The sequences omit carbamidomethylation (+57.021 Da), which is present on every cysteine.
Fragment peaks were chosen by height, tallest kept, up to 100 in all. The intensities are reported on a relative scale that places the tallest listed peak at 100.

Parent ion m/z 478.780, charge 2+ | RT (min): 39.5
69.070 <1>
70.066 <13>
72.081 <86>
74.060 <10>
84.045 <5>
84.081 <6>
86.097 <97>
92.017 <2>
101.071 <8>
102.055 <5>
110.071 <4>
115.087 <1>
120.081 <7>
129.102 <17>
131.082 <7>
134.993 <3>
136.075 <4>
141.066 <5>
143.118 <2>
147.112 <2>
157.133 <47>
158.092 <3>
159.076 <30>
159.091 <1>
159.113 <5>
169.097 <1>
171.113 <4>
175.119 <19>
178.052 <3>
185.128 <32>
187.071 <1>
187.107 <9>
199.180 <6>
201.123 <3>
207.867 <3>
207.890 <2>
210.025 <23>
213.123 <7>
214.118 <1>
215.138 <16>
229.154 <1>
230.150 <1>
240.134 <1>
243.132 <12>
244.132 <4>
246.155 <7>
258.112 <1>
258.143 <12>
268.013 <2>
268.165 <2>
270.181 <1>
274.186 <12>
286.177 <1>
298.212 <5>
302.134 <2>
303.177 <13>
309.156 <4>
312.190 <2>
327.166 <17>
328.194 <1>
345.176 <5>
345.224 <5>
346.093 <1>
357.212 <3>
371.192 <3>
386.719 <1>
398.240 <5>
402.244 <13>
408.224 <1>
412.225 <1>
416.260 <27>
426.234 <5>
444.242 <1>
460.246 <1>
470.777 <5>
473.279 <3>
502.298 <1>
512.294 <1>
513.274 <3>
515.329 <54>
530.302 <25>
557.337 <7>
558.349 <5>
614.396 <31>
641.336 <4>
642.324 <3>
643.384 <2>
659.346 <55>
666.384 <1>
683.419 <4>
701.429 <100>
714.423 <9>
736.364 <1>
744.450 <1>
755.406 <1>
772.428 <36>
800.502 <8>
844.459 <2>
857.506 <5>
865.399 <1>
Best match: ALIEQVGAR 0.99
Modifications: none | Bonds covered: 7 of 8 | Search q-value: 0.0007 | Protein: Enolase (eno, A0A9R0UDF2) | Protein positions: 2-10 | Stretches of unproven order: A1-L2
Fragment matches:
Imm-V 72.08
Imm-E-H2O 84.05
Imm-L/I 86.10
Imm-Q 101.07
Imm-E 102.06
a2 157.13
y1-NH3 158.09
y1 175.12
b2 185.13
y2 246.16
b3 298.21
y3 303.18
y7 2+ 386.72
y4 402.24
y5-NH3 513.27
y5 530.30
y6-H2O 641.34
y6-NH3 642.32
y6 659.35
y7-NH3 755.41
y7 772.43
Looks chimeric with: LEAGLAQVR [z=2] - b2 243.13, y2 274.19, b4 371.19, y4 473.28, y6 643.38, y7 714.42

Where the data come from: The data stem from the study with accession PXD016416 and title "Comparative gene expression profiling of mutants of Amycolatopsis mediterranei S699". The biological source of the sample is Amycolatopsis mediterranei S699. Recorded for this sample: material: cells. The protease here was trypsin. The instrument in this experiment was Q Exactive.